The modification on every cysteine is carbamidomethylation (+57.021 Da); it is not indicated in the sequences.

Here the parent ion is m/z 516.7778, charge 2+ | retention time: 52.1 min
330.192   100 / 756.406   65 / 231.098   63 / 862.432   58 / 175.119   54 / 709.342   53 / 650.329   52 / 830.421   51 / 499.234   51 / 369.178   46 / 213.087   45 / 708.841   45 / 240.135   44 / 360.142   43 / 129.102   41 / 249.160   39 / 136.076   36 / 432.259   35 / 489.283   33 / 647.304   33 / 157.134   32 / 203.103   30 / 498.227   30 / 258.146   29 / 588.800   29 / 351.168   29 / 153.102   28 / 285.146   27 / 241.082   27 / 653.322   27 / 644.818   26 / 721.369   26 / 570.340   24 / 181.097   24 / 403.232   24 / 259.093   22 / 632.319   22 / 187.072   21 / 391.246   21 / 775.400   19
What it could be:
- YLADQGPLR | 90%
Chemical formula: C46H73N13O14
Theoretical neutral mass: 1031.5400 Da
Precursor mass error: +1.0 ppm
Bond coverage: 3 of 8
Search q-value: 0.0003
Observed mass: 1031.541 Da
Order taken from the database: Y1-L2, A3-D4, Q5-L8
Peak labels:
330.192   100 [?] / 756.406   65 [y_7] / 231.098   63 [?] / 862.432   58 [?] / 175.119   54 [y_1] / 709.342   53 [?] / 650.329   52 [?] / 830.421   51 [?] / 499.234   51 [?] / 369.178   46 [?] / 213.087   45 [?] / 708.841   45 [?] / 240.135   44 [?] / 360.142   43 [?] / 129.102   41 [?] / 249.160   39 [a_2] / 136.076   36 [imm(Y)] / 432.259   35 [?] / 489.283   33 [?] / 647.304   33 [?] / 157.134   32 [?] / 203.103   30 [?] / 498.227   30 [?] / 258.146   29 [?] / 588.800   29 [?] / 351.168   29 [?] / 153.102   28 [?] / 285.146   27 [?] / 241.082   27 [?] / 653.322   27 [?] / 644.818   26 [?] / 721.369   26 [?] / 570.340   24 [y_5] / 181.097   24 [?] / 403.232   24 [?] / 259.093   22 [?] / 632.319   22 [?] / 187.072   21 [?] / 391.246   21 [?] / 775.400   19 [?]

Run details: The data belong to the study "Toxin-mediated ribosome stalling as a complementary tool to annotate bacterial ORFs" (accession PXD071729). The sample originates from Mycobacterium tuberculosis H37Rv. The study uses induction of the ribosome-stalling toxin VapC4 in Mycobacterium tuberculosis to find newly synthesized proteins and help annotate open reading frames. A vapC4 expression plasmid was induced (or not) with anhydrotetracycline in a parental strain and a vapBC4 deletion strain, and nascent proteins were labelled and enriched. Digestion was done with trypsin. The data come from Orbitrap Eclipse.